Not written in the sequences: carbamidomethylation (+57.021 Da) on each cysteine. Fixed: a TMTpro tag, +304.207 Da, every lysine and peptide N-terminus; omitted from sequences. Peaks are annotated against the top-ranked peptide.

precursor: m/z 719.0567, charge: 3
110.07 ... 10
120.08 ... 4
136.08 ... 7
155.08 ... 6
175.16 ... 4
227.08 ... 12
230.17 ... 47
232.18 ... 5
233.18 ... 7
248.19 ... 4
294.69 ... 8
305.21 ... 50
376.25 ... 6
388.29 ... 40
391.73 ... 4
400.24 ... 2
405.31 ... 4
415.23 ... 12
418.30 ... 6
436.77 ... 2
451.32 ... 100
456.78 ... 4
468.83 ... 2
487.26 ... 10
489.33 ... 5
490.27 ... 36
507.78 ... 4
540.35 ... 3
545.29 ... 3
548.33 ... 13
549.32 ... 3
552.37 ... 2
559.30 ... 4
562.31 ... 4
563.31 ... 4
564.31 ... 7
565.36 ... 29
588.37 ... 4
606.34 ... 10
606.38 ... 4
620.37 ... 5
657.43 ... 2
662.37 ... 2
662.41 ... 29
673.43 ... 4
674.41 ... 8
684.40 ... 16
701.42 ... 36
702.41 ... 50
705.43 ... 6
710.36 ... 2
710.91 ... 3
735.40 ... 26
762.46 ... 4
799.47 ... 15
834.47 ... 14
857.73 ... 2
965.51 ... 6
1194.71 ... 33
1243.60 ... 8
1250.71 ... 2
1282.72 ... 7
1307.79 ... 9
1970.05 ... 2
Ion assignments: 451.32 y1; 305.21 tag ion; 735.40 b4; 799.47 y4; 834.47 b5; 110.07 immonium H; 294.69 y2^2; 1243.60 b8; 136.08 immonium Y; 376.25 b1; 965.51 b6; 489.33 b2; 620.37 b3; 456.78 y5^2; 391.73 y4-NH3^2; 588.37 y2; 400.24 y4^2
Rank 1: ALMDVMYDLPNHK
Est. probability: 0.99
PTMs: only the fixed ones
Monoisotopic mass: 2154.1463 Da
Precursor mass error: +0.9 ppm
Explained intensity: 35%
Bonds covered: 10 of 12
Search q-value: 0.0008
Cleavage: one end was not made by the enzyme

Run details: The digest was prepared with trypsin. Data acquired on Orbitrap Exploris 480. These are deconvoluted peaks, so an ion of higher charge, the precursor included, can appear at its 1+ m/z.